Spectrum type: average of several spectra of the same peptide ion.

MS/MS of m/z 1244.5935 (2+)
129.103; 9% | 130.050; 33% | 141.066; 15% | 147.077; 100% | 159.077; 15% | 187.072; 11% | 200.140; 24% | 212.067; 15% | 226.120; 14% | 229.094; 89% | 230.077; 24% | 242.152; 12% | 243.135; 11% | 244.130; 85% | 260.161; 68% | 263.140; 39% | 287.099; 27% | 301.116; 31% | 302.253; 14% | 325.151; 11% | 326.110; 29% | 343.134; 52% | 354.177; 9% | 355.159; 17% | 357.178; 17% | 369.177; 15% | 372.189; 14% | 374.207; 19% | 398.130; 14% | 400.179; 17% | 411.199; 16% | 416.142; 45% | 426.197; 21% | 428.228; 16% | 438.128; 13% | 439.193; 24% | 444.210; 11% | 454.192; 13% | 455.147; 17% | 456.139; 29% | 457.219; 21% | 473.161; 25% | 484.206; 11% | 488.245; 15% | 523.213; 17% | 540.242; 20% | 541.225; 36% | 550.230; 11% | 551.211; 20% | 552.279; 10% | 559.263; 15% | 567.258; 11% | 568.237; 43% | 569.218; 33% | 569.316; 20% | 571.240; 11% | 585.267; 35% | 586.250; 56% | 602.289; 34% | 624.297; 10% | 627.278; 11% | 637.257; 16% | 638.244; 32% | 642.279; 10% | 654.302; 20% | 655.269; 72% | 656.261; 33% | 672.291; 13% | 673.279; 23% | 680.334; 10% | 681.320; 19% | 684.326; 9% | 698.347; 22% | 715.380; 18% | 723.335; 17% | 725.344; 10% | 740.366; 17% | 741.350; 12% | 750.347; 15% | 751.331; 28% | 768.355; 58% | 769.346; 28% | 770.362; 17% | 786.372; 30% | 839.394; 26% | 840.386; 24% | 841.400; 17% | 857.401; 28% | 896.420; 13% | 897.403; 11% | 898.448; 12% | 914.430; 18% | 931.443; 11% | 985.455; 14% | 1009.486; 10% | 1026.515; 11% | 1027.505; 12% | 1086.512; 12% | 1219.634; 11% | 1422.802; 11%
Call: N(+0.98)ANDGISLAQTTEGALSEINNNLQ [60%]; else NAN(+0.98)DGISLAQTTEGALSEINNNLQ [35%]
Same sequence; the site is what is uncertain.
Peaks accounted for for the leading candidate: 147.077 is y1 +Q; 260.161 is y2 +L; 374.207 is y3 +N; 488.245 is y4 +N; 602.289 is y5 +N; 715.380 is y6 +I; 931.443 is y8 +SE; 187.072 is b2 +N(+0.98)A; 301.116 is b3 +N; 416.142 is b4 +D; 473.161 is b5 +G; 586.250 is b6 +I; 673.279 is b7 +S; 786.372 is b8 +L; 857.401 is b9 +A; 985.455 is b10 +Q; 1086.512 is b11 +T; 130.050 is y1-NH3; 242.152 is y2-H2O; 243.135 is y2-NH3; 357.178 is y3-NH3; 585.267 is y5-NH3; 698.347 is y6-NH3; 914.430 is y8-NH3; 1026.515 is y9-H2O; 1027.505 is y9-NH3; 398.130 is b4-H2O; 455.147 is b5-H2O; 456.139 is b5-NH3; 568.237 is b6-H2O; 569.218 is b6-NH3; 655.269 is b7-H2O; 656.261 is b7-NH3; 768.355 is b8-H2O; 769.346 is b8-NH3; 839.394 is b9-H2O; 840.386 is b9-NH3; 159.077 is a2; 229.094 is int. NN; 230.077 is int. ND; 287.099 is int. NDG; 343.134 is int. NNN; 400.179 is int. NDGI; 444.210 is int. SEIN; 770.362 is b8-NH3 13C; 841.400 is b9-NH3 13C

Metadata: The analysed material came from Escherichia coli. Precursors were fragmented using HCD.